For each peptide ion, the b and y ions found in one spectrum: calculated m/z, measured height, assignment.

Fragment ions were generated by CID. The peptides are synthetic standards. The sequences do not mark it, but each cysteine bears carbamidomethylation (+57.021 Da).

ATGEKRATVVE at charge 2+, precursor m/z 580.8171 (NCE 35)
173.092 3 b2
247.129 10 y2
346.197 1 y3
357.698 3 b7 2+
359.156 7 b4
401.743 4 y7 2+
408.222 5 b8 2+
457.756 38 b9 2+
466.264 3 y8 2+
487.251 4 b5
494.775 33 y9 2+
507.291 100 b10 2+
518.282 5 y5
545.299 22 y10 2+
643.352 7 b6
674.383 10 y6
714.389 6 b7
802.478 21 y7
815.437 11 b8
914.505 22 b9
931.521 2 y8
988.542 10 y9
1013.574 7 b10

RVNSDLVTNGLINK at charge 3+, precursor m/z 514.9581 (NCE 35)
147.113 1 y1
185.614 7 b3 2+
187.624 3 y3 2+
229.130 2 b4 2+
244.166 6 y4 2+
256.177 1 b2
261.156 18 y2
272.676 12 y5 2+
286.643 4 b5 2+
329.698 5 y6 2+
343.185 16 b6 2+
370.220 9 b3
374.240 26 y3
380.222 61 y7 2+
392.719 81 b7 2+
429.756 30 y8 2+
443.243 67 b8 2+
457.252 5 b4
486.298 26 y9 2+
487.324 31 y4
500.265 20 b9 2+
528.775 24 b10 2+
543.811 7 y10 2+
544.345 34 y5
572.279 34 b5
585.317 37 b11 2+
587.327 3 y11 2+
641.859 31 b12 2+
644.349 5 y12 2+
658.388 60 y6
685.363 100 b6
693.883 18 y13 2+
698.881 18 b13 2+
759.436 95 y7
784.431 54 b7
858.504 9 y8
885.479 5 b8
1056.543 2 b10

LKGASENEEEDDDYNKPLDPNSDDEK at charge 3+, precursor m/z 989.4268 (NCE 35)
391.182 2 y3
565.254 2 y10 2+
586.320 4 b6
593.241 1 y5
629.302 3 y11 2+
700.362 2 b7
767.855 7 y13 2+
798.321 2 b14 2+
804.337 100 y7
825.368 14 y14 2+
829.405 4 b8
855.342 4 b15 2+
882.882 8 y15 2+
919.364 23 y8
940.395 7 y16 2+
958.448 13 b9
967.916 7 b17 2+
1004.916 3 y17 2+
1024.458 4 b18 2+
1032.448 2 y9
1069.438 1 y18 2+
1081.972 75 b19 2+
1087.490 4 b10
1129.501 54 y10
1130.498 30 b20 2+
1133.959 2 y19 2+
1190.980 7 y20 2+
1202.517 11 b11
1255.502 3 y21 2+
1257.596 2 y11
1288.549 10 b23 2+
1299.018 12 y22 2+
1317.544 10 b12
1346.062 29 b24 2+
1363.047 51 y24 2+
1371.639 3 y12
1410.584 5 b25 2+
1432.571 9 b13
1595.634 5 b14
1709.677 6 b15

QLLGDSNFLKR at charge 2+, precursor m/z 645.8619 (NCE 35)
355.234 17 b3
382.724 17 y6 2+
525.291 67 y9 2+
527.282 33 b5
581.833 17 y10 2+
614.314 17 b6
764.441 100 y6
879.468 17 y7
936.490 83 y8
1049.574 67 y9

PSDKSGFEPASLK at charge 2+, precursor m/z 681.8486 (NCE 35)
260.197 3 y2
300.119 13 b3
322.684 3 y6 2+
347.229 7 y3
418.266 2 y4
428.214 26 b4
508.738 1 b10 2+
515.319 66 y5
532.293 15 y10 2+
552.254 3 b11 2+
572.267 5 b6
589.806 21 y11 2+
608.796 5 b12 2+
633.322 25 y12 2+
644.361 13 y6
719.336 11 b7
791.430 12 y7
848.451 92 y8
935.483 100 y9
945.431 1 b9
1016.468 7 b10
1063.578 13 y10
1103.500 7 b11
1178.605 6 y11
1216.584 11 b12
1265.637 3 y12

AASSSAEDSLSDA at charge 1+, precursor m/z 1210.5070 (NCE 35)
475.215 2 b6
604.257 7 b7
719.284 25 b8
736.300 17 y7
806.316 22 b9
807.337 8 y8
894.369 9 y9
919.400 65 b10
981.401 4 y10
1006.432 40 b11
1068.433 23 y11
1121.459 100 b12
1139.470 4 y12

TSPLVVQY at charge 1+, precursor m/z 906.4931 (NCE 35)
310.140 9 y2
399.224 3 b4
409.208 13 y3
498.292 31 b5
508.277 4 y4
597.361 53 b6
718.413 100 y6
725.419 58 b7

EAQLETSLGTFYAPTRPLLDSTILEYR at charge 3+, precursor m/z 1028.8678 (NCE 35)
329.146 1 b3
338.182 1 y2
442.230 1 b4
571.272 3 b5
580.309 2 y4
672.320 2 b6
738.414 2 y12 2+
759.352 2 b7
837.465 81 y14 2+
872.436 29 b8
881.473 7 y7
883.441 3 b16 2+
929.457 3 b9
954.515 30 y16 2+
988.510 1 b18 2+
996.500 4 y8
1078.573 23 y18 2+
1102.565 1 b20 2+
1107.084 100 y19 2+
1109.584 2 y9
1146.081 1 b21 2+
1163.626 25 y20 2+
1177.573 2 b11
1196.605 1 b22 2+
1207.142 29 y21 2+
1253.147 1 b23 2+
1257.666 54 y22 2+
1309.689 1 b24 2+
1319.721 4 y11
1322.187 37 y23 2+
1340.637 4 b12
1374.211 1 b25 2+
1378.729 18 y24 2+
1411.674 7 b13
1442.758 2 y25 2+
1455.742 1 b26 2+

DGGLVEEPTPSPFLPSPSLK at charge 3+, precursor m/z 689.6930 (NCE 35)
230.077 12 b3
314.687 29 y6 2+
343.161 42 b4
347.229 2 y3
371.229 4 y7 2+
442.230 50 b5
444.282 6 y4
493.289 63 y9 2+
531.314 4 y5
536.805 6 y10 2+
571.272 23 b6
585.332 27 y11 2+
628.366 100 y6
700.315 12 b7
741.451 23 y7
748.903 15 y14 2+
797.368 4 b8
813.425 67 y15 2+
862.959 81 y16 2+
888.519 6 y8
898.415 17 b9
948.012 4 y18 2+
985.572 15 y9
995.468 2 b10
1072.604 4 y10
1082.500 13 b11
1169.656 4 y11
1326.621 6 b13

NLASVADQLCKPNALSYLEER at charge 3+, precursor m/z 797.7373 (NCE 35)
228.134 2 b2
299.171 5 b3
304.162 3 y2
355.179 1 y5 2+
386.203 2 b4
398.695 2 y6 2+
433.204 4 y3
485.272 3 b5
546.288 8 y4
547.777 3 y9 2+
556.309 4 b6
596.304 13 y10 2+
600.806 2 b11 2+
649.332 2 b12 2+
660.351 29 y11 2+
671.336 2 b7
706.354 4 b13 2+
709.352 10 y5
740.367 25 y12 2+
741.872 17 b14 2+
841.930 3 b16 2+
860.938 4 y14 2+
909.468 15 y7
912.479 8 b9
918.451 26 y15 2+
923.462 2 b17 2+
953.970 60 y16 2+
980.505 8 y8
1003.504 22 y17 2+
1044.525 5 b19 2+
1047.020 69 y18 2+
1072.509 10 b10
1082.539 100 y19 2+
1094.548 2 y9
1109.046 2 b20 2+
1191.600 12 y10
1200.604 8 b11

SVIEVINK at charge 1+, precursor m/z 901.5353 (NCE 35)
261.156 9 y2
300.192 16 b3
374.240 51 y3
429.234 52 b4
473.308 41 y4
528.303 100 b5
602.351 28 y5
641.387 37 b6
715.435 32 y6
755.430 9 b7

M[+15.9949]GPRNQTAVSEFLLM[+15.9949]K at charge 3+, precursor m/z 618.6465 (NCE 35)
260.662 2 y4 2+
286.634 2 b5 2+
294.148 10 y2
302.117 1 b3
334.196 2 y5 2+
350.663 4 b6 2+
398.717 1 y6 2+
401.187 17 b7 2+
407.232 30 y3
436.706 71 b8 2+
442.233 18 y7 2+
458.218 4 b4
486.240 55 b9 2+
491.768 32 y8 2+
520.316 34 y4
527.286 8 y9 2+
529.756 37 b10 2+
572.261 8 b5
577.810 8 y10 2+
594.277 42 b11 2+
641.839 1 y11 2+
667.385 74 y5
698.861 6 y12 2+
700.320 7 b6
724.354 44 b13 2+
776.911 11 y13 2+
780.896 31 b14 2+
796.427 43 y6
801.367 8 b7
825.438 8 y14 2+
853.948 7 y15 2+
854.413 76 b15 2+
872.404 29 b8
883.459 100 y7
971.473 14 b9
982.528 46 y8
1053.565 13 y9
1058.505 1 b10
1154.613 2 y10